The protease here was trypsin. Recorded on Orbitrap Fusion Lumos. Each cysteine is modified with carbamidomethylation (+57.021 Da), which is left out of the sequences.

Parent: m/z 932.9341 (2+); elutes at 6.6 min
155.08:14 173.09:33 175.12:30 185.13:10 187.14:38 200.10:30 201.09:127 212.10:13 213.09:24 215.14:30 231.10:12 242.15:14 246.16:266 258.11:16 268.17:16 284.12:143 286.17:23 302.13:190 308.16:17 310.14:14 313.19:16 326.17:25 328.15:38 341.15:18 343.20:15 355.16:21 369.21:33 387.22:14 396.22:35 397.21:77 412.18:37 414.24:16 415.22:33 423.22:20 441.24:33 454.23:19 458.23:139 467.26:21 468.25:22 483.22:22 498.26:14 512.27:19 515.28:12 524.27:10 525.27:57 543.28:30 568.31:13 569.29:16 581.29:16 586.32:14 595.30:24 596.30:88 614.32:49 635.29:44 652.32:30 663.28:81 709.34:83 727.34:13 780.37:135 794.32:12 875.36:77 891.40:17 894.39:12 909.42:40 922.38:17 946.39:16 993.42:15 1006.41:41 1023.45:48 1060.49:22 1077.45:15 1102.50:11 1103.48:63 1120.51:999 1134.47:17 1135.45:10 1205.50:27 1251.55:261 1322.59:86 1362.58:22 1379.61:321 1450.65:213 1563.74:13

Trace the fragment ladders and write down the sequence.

The precursor ion (m/z 932.9341, charge 2+) has a neutral mass of 1863.854 Da.

y-ion ladder, read starting at the C-terminus, from H2O plus a proton (19.018):
y1 175.12: +156.10 = R
y2 246.16: +71.04 = A
y4 458.23: +212.07 = possibly D + P
y5 595.30: +137.07 = H
y6 652.32: +57.02 = G
y7 709.34: +57.02 = G
y8 780.37: +71.03 = A
y9 909.42: +129.05 = E
y10 1023.45: +114.03 = N
y11 1120.51: +97.06 = P
y12 1251.55: +131.04 = M
y13 1322.59: +71.04 = A
y14 1379.61: +57.02 = G
y15 1450.65: +71.04 = A
y16 1563.74: +113.09 = L/I
The last y ion falls 301.12 short of MH+, which corresponds to possibly D + W

b series, N-terminal residue first, counted from a proton (1.007):
b2 201.09: +200.08 = possibly A + E
b3 302.13: +101.04 = T
b4 415.22: +113.09 = L/I
b ion 543.28: +128.06 = possibly Q, or A + G
b ion 614.32: +71.04 = A

The steps fix [gap 200.08]TLAGAMPNEAGGH[gap 212.07]AR, where a mass stands for residues that they leave open. L = Leu or Ile.

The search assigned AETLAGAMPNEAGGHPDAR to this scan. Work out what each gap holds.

AE weighs 200.080, for the gap of 200.08.
PD weighs 212.080, for the gap of 212.07.
The peptide's calculated mass is 1863.853 Da.

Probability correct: 0.99
Annotated peaks: {"173.09": "a2", "175.12": "y1", "185.13": "internal LA", "187.14": "internal TL-28", "200.10": "internal AGA", "201.09": "b2", "212.10": "internal PN", "213.09": "internal PD", "215.14": "internal TL", "231.10": "internal ET", "242.15": "internal LAG", "246.16": "y2", "258.11": "internal EAG", "268.17": "internal TLA-18", "284.12": "b3-18", "286.17": "internal TLA", "302.13": "b3", "313.19": "internal LAGA", "341.15": "internal PNE", "387.22": "a4", "397.21": "b4-18", "412.18": "internal PNEA", "415.22": "b4", "458.23": "y4", "468.25": "b5-18", "515.28": "a6", "525.27": "b6-18", "543.28": "b6", "586.32": "a7", "595.30": "y5", "596.30": "b7-18", "614.32": "b7", "635.29": "y6-17", "652.32": "y6", "709.34": "y7", "727.34": "b8-18", "780.37": "y8", "891.40": "y9-18", "909.42": "y9", "1023.45": "y10", "1102.50": "y11-18", "1103.48": "y11-17", "1120.51": "y11", "1251.55": "y12", "1322.59": "y13", "1362.58": "y14-17", "1379.61": "y14", "1450.65": "y15", "1563.74": "y16"}